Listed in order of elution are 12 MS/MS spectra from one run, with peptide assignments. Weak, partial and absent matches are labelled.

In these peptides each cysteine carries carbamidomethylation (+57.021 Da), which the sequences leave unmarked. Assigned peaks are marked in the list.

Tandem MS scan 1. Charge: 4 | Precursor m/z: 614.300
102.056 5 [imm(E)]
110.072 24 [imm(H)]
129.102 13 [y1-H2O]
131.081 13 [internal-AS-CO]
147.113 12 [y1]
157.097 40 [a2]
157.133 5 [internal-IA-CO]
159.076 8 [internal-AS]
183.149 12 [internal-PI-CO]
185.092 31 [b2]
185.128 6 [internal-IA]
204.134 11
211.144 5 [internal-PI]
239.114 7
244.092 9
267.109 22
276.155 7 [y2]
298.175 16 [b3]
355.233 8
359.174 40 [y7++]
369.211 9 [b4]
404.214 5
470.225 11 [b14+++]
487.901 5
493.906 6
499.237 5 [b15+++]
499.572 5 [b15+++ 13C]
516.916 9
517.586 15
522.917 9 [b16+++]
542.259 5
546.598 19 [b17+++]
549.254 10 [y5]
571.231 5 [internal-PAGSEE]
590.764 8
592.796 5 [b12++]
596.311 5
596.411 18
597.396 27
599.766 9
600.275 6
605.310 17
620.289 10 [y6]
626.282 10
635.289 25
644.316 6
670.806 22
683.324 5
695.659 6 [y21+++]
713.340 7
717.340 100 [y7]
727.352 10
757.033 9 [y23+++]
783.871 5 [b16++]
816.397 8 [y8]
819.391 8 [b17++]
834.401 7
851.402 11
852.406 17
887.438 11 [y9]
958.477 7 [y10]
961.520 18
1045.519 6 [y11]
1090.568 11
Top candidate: SPIASTTEGPKDSHSAAVPAGSEEK picked at isotope +1
Probability correct: 0.99
Next best: none close
PTMs: none
Share of listed intensity explained: 59%
Organism: Marchantia polymorpha
Measured neutral mass: 2453.171 Da (M+1 peak)
Residues the ladder does not order: S1-P2, S5-D12, S13-H14, G21-E23

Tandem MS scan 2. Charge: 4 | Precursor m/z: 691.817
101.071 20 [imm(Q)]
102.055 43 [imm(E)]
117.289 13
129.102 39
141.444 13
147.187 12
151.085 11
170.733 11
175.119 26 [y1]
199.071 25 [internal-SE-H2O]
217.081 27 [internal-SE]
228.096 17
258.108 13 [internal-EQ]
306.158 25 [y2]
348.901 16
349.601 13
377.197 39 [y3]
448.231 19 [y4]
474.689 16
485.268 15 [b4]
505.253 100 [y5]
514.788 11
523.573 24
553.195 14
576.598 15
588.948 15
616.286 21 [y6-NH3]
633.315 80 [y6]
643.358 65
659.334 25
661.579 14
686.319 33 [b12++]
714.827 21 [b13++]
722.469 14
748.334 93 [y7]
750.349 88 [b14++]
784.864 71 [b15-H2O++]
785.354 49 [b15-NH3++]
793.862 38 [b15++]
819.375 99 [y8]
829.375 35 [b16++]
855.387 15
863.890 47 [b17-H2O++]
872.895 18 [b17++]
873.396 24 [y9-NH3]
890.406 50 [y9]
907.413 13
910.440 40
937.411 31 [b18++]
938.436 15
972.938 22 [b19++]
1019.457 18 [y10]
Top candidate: KEQVKPETSNDDGASASEAADQGAAMR picked at isotope +1
Probability correct: 0.99
Next best: none close
PTMs: none
Share of listed intensity explained: 73%
Measured neutral mass: 2763.239 Da (M+1 peak)
Residues the ladder does not order: K1-V4, K5-D12

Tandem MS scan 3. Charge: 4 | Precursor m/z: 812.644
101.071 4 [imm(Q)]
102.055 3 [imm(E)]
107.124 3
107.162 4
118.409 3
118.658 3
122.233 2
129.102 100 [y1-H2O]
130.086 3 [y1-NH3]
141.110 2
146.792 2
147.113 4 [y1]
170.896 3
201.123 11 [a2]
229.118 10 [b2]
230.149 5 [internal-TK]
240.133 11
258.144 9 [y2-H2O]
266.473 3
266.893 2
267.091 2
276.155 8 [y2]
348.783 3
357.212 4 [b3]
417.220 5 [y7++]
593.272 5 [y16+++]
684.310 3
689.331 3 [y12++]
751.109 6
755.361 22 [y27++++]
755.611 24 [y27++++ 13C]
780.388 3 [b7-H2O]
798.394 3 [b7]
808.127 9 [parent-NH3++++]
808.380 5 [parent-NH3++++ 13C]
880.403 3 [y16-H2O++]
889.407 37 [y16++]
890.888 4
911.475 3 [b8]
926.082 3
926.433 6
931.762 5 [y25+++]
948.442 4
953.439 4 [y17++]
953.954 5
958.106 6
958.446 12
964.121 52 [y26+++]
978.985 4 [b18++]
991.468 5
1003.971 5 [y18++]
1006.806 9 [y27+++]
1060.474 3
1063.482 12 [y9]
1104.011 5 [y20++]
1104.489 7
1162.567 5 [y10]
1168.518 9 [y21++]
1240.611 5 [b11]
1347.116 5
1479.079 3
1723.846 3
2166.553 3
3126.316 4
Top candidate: VEKPTENIEAETKPSESSQVDDTAKQEEK picked at isotope +1
Probability correct: 0.99
Next best: none close
PTMs: none
Share of listed intensity explained: 76%
Organism: Marchantia polymorpha
Measured neutral mass: 3246.547 Da (M+1 peak)
Residues the ladder does not order: V1-E2, T5-N7, A10-E11, P14-S17, T23-E27

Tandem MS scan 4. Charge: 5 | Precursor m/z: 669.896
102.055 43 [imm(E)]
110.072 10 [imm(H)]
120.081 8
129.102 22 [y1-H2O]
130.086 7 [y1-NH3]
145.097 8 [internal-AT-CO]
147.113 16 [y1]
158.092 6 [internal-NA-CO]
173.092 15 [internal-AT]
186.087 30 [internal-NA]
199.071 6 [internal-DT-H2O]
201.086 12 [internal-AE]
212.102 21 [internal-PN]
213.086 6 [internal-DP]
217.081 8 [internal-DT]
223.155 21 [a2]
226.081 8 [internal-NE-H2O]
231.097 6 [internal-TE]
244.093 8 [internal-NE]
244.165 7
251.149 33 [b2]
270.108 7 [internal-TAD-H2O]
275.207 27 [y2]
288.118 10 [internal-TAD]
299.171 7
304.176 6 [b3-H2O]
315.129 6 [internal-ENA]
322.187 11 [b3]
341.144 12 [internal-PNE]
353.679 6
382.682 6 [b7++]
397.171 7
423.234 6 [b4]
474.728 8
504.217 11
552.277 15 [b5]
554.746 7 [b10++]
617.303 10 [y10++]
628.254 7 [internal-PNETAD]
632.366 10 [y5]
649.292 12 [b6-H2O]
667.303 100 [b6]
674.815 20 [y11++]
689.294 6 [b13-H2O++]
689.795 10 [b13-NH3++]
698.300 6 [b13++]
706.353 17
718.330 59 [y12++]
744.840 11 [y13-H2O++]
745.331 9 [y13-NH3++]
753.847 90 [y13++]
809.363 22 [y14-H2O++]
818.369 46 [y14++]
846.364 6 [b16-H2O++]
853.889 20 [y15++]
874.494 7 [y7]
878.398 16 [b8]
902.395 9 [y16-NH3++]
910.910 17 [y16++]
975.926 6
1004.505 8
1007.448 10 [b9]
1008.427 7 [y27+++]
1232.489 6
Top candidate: HIATEDPNETADTENAEASDDEDEIKNDKK picked at isotope +1
Probability correct: 0.98
Next best: none close
PTMs: none
Share of listed intensity explained: 91%
Organism: Marchantia polymorpha
Measured neutral mass: 3344.444 Da (M+1 peak)
Residues the ladder does not order: H1-I2, A11-T13, D21-D23, E24-I25, K26-D28

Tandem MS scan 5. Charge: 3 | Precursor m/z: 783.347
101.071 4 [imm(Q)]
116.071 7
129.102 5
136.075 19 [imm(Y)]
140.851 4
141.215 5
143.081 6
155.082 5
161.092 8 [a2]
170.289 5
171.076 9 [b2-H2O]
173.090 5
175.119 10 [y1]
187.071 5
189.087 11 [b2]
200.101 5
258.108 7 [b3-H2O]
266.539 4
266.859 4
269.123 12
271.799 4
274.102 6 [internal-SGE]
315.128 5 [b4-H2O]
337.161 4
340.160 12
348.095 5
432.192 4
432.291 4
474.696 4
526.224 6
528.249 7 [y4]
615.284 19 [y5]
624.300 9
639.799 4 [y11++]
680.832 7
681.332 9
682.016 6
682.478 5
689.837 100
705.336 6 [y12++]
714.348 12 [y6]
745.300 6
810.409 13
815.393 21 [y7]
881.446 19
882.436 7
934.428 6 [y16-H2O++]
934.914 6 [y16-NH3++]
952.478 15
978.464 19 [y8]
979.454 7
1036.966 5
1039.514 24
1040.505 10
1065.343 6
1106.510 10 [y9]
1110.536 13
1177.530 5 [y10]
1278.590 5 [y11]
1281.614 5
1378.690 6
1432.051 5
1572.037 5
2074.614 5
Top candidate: STSGEQQGYMTAQYTVSSEHR picked at isotope +1
Probability correct: 0.98
Next best: none close
PTMs: none
Share of listed intensity explained: 33%
Measured neutral mass: 2347.019 Da (M+1 peak)
Residues the ladder does not order: S1-T2, S3-Y9, S18-H20

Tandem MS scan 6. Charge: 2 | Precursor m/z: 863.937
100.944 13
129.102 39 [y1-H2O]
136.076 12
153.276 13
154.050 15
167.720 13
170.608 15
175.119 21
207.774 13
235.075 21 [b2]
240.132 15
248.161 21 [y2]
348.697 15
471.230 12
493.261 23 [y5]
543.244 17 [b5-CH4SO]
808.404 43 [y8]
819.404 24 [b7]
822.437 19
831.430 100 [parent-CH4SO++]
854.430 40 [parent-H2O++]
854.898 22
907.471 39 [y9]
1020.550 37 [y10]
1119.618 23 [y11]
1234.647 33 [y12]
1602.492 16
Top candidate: SM(+15.99)EKDVLVSDISGTTK picked at isotope +1
Probability correct: 0.99
Next best: none close
PTMs: oxidation on M2
Share of listed intensity explained: 68%
Organism: Marchantia polymorpha
Measured neutral mass: 1725.859 Da (M+1 peak)
Residues the ladder does not order: S1-M2, E3-K4, S9-I11, S12-T14, T15-K16

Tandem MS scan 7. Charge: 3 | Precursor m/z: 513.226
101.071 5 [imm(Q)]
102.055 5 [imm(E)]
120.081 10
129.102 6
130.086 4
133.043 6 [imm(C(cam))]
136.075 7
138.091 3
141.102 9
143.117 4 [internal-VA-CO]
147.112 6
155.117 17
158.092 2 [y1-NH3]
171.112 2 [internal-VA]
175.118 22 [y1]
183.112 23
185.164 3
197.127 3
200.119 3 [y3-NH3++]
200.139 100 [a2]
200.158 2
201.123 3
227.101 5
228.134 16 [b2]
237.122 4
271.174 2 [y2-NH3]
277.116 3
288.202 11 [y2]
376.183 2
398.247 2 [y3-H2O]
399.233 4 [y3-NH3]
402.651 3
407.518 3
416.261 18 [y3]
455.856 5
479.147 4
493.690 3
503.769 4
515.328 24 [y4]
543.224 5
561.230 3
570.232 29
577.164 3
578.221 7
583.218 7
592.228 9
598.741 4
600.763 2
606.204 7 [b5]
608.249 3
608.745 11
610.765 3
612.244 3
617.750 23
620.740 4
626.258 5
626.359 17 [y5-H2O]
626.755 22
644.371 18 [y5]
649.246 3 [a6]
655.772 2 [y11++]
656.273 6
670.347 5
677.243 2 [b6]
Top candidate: NLPEVAGCEVQLR plus an iron(III) ion in place of three protons (+52.911 Da), site not determined
Probability correct: 0.90
Next best: none close
Organism: Marchantia polymorpha
Measured neutral mass: 1536.656 Da

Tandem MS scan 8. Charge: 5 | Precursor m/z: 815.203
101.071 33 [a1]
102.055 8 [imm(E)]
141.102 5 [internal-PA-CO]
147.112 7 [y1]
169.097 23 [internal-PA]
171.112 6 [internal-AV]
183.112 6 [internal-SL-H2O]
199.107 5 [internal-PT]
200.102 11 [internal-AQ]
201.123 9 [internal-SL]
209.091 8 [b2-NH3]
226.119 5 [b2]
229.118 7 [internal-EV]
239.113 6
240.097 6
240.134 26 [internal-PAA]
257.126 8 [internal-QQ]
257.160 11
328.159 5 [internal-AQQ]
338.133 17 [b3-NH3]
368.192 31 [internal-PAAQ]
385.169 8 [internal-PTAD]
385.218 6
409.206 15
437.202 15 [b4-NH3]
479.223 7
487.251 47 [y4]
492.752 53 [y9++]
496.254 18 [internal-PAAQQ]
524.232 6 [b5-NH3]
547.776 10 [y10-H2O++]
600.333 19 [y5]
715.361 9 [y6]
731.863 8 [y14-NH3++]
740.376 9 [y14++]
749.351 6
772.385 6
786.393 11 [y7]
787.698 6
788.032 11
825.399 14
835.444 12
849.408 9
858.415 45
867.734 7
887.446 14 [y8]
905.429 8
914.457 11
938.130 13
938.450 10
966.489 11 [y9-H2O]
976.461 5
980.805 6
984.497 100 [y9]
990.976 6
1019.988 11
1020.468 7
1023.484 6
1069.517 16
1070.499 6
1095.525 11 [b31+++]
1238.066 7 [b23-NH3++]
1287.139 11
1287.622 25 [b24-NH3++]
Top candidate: QPEVSASLDTSPEKHDEKDAVDIVPAAQQPTADLPQDK picked at isotope +2
Probability correct: 0.55
Next best: none of these (0.45)
Measured neutral mass: 4070.979 Da (M+2 peak)

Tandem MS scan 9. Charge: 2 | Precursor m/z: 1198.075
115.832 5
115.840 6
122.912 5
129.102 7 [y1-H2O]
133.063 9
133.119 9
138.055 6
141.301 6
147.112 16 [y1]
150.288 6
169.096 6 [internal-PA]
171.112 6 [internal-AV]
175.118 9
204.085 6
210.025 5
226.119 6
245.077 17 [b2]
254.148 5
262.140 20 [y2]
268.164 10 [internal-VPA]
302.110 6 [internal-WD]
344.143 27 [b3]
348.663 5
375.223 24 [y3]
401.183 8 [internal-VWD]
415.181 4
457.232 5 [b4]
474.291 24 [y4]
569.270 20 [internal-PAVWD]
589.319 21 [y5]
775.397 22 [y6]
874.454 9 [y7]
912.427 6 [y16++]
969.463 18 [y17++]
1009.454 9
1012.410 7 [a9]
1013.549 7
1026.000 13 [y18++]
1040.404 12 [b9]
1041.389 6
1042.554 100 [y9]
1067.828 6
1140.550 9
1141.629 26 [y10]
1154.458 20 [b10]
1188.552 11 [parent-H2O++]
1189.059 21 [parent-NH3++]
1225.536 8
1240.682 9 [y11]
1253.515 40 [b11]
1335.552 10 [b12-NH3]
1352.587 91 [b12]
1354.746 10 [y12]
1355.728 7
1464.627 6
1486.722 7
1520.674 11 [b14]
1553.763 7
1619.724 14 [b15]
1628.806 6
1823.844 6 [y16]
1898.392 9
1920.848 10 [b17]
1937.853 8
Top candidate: DEVINCDGHNVVPAVWDVLDK picked at isotope +1
Probability correct: 0.99
Next best: none close
PTMs: only the fixed ones
Share of listed intensity explained: 78%
Measured neutral mass: 2394.135 Da (M+1 peak)
Residues the ladder does not order: D1-E2, C6-H9, P13-A14

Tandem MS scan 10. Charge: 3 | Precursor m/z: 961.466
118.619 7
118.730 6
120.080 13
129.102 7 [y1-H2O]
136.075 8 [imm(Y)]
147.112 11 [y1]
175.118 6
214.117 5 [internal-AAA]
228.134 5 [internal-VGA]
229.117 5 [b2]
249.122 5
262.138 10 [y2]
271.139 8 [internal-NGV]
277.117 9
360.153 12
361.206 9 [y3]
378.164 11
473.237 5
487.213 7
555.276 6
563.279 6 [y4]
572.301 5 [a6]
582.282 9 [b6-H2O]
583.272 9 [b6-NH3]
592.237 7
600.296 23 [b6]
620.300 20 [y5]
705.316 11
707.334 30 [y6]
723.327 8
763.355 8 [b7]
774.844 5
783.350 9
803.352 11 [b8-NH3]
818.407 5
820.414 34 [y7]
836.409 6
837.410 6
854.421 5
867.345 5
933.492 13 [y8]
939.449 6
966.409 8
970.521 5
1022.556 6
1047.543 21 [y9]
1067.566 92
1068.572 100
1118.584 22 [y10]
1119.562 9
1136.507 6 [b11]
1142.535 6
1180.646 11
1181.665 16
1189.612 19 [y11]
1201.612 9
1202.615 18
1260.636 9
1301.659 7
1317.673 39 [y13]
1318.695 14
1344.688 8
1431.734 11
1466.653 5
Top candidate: LDTNGVYGSTQSENVGAAANILSGW(+15.99)VDK
Probability correct: 0.90
Next best: none close
PTMs: oxidation on W25
Share of listed intensity explained: 41%
Measured neutral mass: 2881.376 Da
Residues the ladder does not order: L1-D2, T3-V6, G8-Q11, S12-V15, G16-A17

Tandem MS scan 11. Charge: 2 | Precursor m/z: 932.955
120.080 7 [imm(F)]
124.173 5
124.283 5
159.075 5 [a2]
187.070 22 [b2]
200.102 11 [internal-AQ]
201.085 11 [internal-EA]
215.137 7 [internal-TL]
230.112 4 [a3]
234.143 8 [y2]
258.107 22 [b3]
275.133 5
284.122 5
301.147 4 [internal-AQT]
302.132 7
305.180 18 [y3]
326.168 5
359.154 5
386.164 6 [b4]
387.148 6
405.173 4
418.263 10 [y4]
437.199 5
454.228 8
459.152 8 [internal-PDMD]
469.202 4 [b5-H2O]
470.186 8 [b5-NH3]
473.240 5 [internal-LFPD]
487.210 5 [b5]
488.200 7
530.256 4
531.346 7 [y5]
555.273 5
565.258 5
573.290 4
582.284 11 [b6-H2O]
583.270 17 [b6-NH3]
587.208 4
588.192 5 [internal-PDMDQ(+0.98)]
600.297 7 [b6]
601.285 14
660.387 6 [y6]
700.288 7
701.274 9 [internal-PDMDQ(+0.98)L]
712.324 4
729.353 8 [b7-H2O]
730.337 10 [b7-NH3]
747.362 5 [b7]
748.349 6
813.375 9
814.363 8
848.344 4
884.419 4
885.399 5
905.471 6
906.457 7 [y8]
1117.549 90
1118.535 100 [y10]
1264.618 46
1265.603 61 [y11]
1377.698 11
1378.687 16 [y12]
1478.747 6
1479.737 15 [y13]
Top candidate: GEAQTLFPDMDQ(+0.98)LIASK
Probability correct: 0.98
Next best: none close
PTMs: deamidation on Q12
Share of listed intensity explained: 59%
Organism: Marchantia polymorpha
Measured neutral mass: 1863.895 Da
Residues the ladder does not order: G1-E2, P8-D9, M10-D11, S16-K17

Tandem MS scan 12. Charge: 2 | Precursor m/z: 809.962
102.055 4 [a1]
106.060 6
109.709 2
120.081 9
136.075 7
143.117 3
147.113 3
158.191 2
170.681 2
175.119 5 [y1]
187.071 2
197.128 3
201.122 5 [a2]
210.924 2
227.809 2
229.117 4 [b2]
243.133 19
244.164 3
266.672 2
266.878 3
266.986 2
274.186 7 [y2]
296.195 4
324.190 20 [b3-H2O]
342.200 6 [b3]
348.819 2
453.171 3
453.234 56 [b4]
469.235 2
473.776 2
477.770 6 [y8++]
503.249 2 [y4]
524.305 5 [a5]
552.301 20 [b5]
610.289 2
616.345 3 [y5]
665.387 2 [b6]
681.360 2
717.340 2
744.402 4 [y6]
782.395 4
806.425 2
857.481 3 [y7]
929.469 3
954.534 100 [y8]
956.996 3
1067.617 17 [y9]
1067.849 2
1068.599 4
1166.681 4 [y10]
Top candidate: EVLE(-18.01)VIPLQLNDVR
Probability correct: 0.90
Next best: none close
PTMs: dehydration on E4
Share of listed intensity explained: 71%
Measured neutral mass: 1617.909 Da
Residues the ladder does not order: E1-V2, N11-D12

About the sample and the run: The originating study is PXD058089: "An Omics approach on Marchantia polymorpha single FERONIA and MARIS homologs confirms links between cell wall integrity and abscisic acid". The sample derives from Marchantia polymorpha. Experimental condition: run type: fraction series; material: thallus with rhizoids; pooled conditions: Tak-1, Tak-2, Mpfer-1, Mpmri-1; extract: strong cation exchange fractionation; fraction: SCX fraction 6. Proteolytic enzyme: trypsin. Acquisition details: instrument Q Exactive Plus, fragmentation HCD.